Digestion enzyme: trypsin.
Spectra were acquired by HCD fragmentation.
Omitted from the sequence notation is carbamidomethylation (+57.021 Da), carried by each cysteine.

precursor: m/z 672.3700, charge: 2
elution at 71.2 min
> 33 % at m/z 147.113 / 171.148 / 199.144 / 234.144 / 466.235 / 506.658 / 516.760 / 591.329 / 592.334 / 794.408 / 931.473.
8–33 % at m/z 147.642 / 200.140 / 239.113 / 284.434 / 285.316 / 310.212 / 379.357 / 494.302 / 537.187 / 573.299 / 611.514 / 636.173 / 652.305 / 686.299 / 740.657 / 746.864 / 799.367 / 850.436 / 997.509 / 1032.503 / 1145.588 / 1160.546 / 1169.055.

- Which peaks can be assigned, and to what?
  147.113 y1
171.148 a2
199.144 b2
234.144 y2
239.113 internal TH
466.235 y8^2+
494.302 y4
516.760 y9^2+
573.299 y10^2+
794.408 y7
850.436 b8
931.473 y8
997.509 b9
1032.503 y9
1145.588 y10

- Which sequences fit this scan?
  VVITHNADFLSK (prob. 0.99)